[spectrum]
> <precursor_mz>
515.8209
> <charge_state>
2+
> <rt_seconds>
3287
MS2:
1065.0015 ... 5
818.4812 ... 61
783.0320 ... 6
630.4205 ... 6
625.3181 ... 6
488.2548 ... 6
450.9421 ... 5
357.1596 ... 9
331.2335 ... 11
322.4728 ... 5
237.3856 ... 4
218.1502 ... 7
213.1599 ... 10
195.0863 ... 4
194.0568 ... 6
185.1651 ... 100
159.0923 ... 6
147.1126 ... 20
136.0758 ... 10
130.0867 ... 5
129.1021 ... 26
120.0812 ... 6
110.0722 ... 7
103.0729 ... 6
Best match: LVGMSVLLAK 99%
Mods: none
Elemental formula: C47H87N11O12S
Matched intensity: 75%
Bonds covered: 6 of 9
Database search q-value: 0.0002
Protein's organism: Homo sapiens
Residues whose order the peaks leave open: L1-V2, G3-M4, V6-L7
Fragment matches:
  185.1651 a2
  818.4812 y8
  129.1021 y1-H2O
  147.1126 y1
  331.2335 y3
  213.1599 b2
  218.1502 y2
  630.4205 y6
  488.2548 b5
  130.0867 y1-NH3

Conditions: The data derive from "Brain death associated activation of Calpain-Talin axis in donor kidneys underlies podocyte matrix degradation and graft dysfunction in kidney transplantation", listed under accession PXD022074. Sample species: Homo sapiens. Conditions of this sample: run type: fraction series; material: kidney cortex biopsy, pooled; fraction: gel slice 14. Digestion enzyme: trypsin. Which instrument? Q Exactive HF.